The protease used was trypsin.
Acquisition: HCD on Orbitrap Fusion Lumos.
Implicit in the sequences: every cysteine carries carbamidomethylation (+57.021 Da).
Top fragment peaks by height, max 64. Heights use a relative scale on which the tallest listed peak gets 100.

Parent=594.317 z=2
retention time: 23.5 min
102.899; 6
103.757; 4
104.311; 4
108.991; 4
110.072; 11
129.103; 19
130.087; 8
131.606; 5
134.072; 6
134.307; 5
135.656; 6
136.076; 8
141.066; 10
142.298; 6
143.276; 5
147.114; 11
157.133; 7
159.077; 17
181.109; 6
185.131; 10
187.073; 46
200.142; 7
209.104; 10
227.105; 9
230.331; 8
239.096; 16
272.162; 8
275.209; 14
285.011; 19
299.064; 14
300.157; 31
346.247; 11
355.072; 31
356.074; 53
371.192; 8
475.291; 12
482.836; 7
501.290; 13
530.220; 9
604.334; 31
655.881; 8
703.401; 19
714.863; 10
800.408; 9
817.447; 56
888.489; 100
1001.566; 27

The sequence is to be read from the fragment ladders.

The precursor, m/z 594.317 with charge state 2+, has neutral mass 1186.619 Da.

The y series goes from the C-terminus, and its starting value is water plus a proton (19.018):
y1 147.114: +128.096 = K
y2 275.209: +128.095 = K
y3 346.247: +71.038 = A
y4 475.291: +129.044 = E
y5 604.334: +129.043 = E
y6 703.401: +99.067 = V
y7 817.447: +114.046 = N
y8 888.489: +71.042 = A
y9 1001.566: +113.077 = L/I
Gap from the last y ion to MH+: 186.06 = a mass that would fit W, or A + D, or E + G

b ions, from the N-terminus, starting at a proton (1.007):
b? 187.073: +186.066 = a mass that would fit W, or A + D, or E + G
b? 300.157: +113.084 = L/I
b? 371.192: +71.035 = A

What the steps support is <186.066>LANVEEAKK; they leave the rest open. L stands for leucine or isoleucine, which have the same mass.

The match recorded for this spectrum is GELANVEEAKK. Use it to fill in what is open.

- GE: calculated 186.064, observed 186.066
Peptide mass: 1186.619 Da (calculated).

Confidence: 0.90
Peak annotations: 147.11 [y1] | 275.21 [y2] | 346.25 [y3] | 475.29 [y4] | 604.33 [y5] | 703.40 [y6] | 817.45 [y7] | 888.49 [y8] | 1001.57 [y9] | 501.29 [y9^2] | 187.07 [b2] | 300.16 [b3] | 371.19 [b4] | 129.10 [y1-H2O] | 130.09 [y1-NH3] | 159.08 [a2] | 272.16 [a3] | 157.13 [internal-LA-CO] | 185.13 [internal-LA] | 200.14 [internal-AK]